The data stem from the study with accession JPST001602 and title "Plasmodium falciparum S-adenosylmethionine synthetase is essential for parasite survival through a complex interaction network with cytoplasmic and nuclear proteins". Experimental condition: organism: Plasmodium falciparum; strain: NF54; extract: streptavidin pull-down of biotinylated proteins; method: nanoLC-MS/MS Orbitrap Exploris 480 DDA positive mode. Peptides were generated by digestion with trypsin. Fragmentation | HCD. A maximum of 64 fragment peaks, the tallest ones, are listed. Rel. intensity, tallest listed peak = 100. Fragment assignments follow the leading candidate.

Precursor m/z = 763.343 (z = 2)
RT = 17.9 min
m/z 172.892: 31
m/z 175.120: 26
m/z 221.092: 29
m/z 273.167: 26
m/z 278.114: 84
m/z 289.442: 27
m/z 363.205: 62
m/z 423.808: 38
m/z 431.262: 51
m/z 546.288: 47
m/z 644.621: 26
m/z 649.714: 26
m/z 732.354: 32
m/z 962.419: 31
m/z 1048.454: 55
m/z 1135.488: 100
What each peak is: y11 = 1135.488, b3 = 278.114, y10 = 1048.454, y4 = 431.262, y5 = 546.288, y7 = 732.354, b2 = 221.092
Rank 1: YGGISSNDGEDGNIK (confidence 0.99)
Chemical formula: C62H96N18O27; Calculated monoisotopic mass: 1524.6692 Da; Matched intensity: 58%; Bonds covered: 7 of 14; Precursor neutral mass: 1524.671 Da; Residues whose order the peaks leave open: Y1-G2, S6-D8, G9-E10, G12-K15